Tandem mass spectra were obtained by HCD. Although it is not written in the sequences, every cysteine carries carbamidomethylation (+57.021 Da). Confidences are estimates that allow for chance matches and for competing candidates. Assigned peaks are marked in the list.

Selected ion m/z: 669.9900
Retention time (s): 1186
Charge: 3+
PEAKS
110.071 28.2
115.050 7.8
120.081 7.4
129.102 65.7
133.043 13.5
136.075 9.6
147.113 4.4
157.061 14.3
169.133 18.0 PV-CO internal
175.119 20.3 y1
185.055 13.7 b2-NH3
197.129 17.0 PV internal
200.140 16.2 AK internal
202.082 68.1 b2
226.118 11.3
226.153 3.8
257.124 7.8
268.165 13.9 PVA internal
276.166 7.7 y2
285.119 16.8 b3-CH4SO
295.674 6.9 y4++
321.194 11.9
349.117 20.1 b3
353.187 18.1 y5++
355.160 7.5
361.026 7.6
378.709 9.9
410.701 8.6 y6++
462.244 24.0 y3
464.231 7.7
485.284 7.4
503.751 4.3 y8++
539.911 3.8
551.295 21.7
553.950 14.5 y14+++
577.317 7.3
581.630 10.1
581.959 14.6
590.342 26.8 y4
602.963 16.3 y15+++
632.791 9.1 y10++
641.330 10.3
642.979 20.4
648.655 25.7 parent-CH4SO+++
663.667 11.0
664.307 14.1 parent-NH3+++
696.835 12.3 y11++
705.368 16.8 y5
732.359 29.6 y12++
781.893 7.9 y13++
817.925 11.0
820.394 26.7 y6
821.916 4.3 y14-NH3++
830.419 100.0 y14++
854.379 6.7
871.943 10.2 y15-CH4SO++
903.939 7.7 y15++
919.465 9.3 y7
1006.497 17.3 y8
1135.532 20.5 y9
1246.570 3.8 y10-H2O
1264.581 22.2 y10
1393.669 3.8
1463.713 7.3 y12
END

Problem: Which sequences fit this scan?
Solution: SNM[+15.9949]PVAKEESVDDKWTR
Chance of being right: 0.90